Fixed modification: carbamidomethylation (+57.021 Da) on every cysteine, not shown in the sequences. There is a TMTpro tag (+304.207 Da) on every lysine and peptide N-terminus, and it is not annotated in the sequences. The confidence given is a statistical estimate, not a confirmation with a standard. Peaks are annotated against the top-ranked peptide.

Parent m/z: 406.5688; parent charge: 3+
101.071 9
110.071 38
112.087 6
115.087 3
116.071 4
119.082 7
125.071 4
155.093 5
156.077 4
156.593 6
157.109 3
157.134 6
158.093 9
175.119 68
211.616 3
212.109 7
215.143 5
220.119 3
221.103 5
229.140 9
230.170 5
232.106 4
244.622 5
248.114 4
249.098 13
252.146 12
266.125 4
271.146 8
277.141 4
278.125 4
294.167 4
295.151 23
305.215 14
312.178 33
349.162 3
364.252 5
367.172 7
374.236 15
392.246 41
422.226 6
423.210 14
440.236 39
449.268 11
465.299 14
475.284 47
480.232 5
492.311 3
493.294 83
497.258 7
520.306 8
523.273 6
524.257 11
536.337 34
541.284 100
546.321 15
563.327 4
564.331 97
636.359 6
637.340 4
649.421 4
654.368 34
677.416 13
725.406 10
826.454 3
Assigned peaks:
175.119: y(1)
312.178: y(2)
156.593: y(2)^2
440.236: y(3)
541.284: y(4)
271.146: y(4)^2
654.368: y(5)
725.406: y(6)
826.454: y(7)
392.246: b(1)
493.294: b(2)
564.331: b(3)
677.416: b(4)
157.109: y(1)-H2O
158.093: y(1)-NH3
294.167: y(2)-H2O
295.151: y(2)-NH3
422.226: y(3)-H2O
423.210: y(3)-NH3
212.109: y(3)-NH3^2
523.273: y(4)-H2O
524.257: y(4)-NH3
636.359: y(5)-H2O
637.340: y(5)-NH3
475.284: b(2)-H2O
546.321: b(3)-H2O
364.252: a(1)
465.299: a(2)
536.337: a(3)
649.421: a(4)
266.125: int. QH
349.162: int. TQH-H2O
367.172: int. TQH
101.071: Q immonium
110.071: H immonium
112.087: R-NH3 immonium
305.215: cleaved tag
Best candidate: STALTQHR [secure, 99%]
Calculated monoisotopic mass: 1216.6849 Da
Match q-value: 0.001
From protein: E3 ubiquitin-protein ligase UBR1 (Ubr1, O70481)
Protein positions: 1126-1133
Taxon: Mus musculus

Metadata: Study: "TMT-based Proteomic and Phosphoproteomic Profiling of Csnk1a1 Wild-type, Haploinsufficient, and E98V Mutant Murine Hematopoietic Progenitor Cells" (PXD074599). Sample source (organism): Mus musculus. The sample: material: hematopoietic progenitor cells; extract: total proteome; mixed genotypes: Csnk1a1 wild type, heterozygous floxed, haploinsufficient, E98V mutant; fraction: 28. The peptides come from proteins digested with trypsin. Tandem mass spectra were obtained on Orbitrap Exploris 480 by means of HCD fragmentation.